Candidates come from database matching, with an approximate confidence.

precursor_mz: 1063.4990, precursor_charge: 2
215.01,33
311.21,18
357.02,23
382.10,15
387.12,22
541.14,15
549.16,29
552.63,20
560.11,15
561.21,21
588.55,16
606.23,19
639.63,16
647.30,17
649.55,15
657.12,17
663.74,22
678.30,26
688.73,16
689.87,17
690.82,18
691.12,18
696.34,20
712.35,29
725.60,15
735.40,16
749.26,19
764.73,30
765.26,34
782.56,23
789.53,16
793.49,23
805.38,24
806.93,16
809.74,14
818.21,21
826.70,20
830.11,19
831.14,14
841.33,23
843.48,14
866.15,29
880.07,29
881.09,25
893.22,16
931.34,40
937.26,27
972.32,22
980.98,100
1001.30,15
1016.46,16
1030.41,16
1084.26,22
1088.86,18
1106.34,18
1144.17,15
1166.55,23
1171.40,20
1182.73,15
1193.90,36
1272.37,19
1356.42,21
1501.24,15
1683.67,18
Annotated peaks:
y5 549.16
y6 +Y 712.35
y7 +E 841.33
y9 +QD 1084.26
y10 +S 1171.40
y11 +T 1272.37
b2 +IT 215.01
y3-H2O 387.12
b8-H2O 765.26
Putative peptide: ITIVANNGATSQDEYGSEEK
Confidence: 0.90
Also possible: -
Modified residues: none | Molecular formula: C88H140N24O37 | Calculated monoisotopic mass: 2124.9811 Da | Bond coverage: 7 of 19 | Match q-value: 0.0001 | Taxon: Trichodesmium erythraeum | Stretches of unproven order: I1-T2, I3-A9, Q12-D13, G16-K20

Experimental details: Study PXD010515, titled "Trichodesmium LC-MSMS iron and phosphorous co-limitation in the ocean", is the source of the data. The sample was obtained from Trichodesmium erythraeum IMS101. Proteins were cut into peptides with trypsin. Recorded on Orbitrap Fusion. Fragment tolerance: 0.5 m/z.